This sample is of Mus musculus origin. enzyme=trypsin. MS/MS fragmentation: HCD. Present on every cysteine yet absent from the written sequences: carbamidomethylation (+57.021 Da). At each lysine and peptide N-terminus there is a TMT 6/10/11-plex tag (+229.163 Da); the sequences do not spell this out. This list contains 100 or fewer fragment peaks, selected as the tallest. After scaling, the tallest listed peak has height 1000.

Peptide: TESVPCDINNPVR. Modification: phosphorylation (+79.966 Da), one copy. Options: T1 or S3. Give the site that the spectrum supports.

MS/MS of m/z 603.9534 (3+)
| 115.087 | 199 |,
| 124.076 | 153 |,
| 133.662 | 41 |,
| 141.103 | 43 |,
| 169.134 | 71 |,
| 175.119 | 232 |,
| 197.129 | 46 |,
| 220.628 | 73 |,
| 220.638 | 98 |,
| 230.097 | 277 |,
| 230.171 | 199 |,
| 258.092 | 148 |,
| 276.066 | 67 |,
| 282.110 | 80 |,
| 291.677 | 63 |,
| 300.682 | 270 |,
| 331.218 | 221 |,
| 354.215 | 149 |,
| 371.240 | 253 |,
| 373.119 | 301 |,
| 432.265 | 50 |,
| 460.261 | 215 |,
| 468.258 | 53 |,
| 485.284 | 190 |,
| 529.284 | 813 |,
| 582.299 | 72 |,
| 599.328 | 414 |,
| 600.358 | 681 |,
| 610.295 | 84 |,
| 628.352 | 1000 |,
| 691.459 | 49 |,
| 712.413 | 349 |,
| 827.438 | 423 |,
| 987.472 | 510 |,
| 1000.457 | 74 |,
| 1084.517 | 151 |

The modification sits at S3, so the peptide is TES[Phospho]VPCDINNPVR. The ion evidence from b1 at 331.218 and b2 at 460.261 matches a modified S3 and not a modification on T1.

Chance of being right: 99%
Annotated peaks: {"y1": 175.119, "y3": 371.240, "y4": 485.284, "y5": 599.328, "y6": 712.413, "y7": 827.438, "y8": 987.472, "y9": 1084.517, "b1": 331.218, "b2": 460.261, "y3-NH3": 354.215, "y4-NH3": 468.258, "y5-NH3": 582.299, "b3-H3PO4": 529.284, "b4-H3PO4": 628.352, "b7-H3PO4": 1000.457, "a2": 432.265, "internal-VP-CO": 169.134, "internal-VP": 197.129, "internal-PC-CO": 230.097, "internal-PC": 258.092, "internal-CD": 276.066, "internal-PCD": 373.119, "tag ion": 230.171}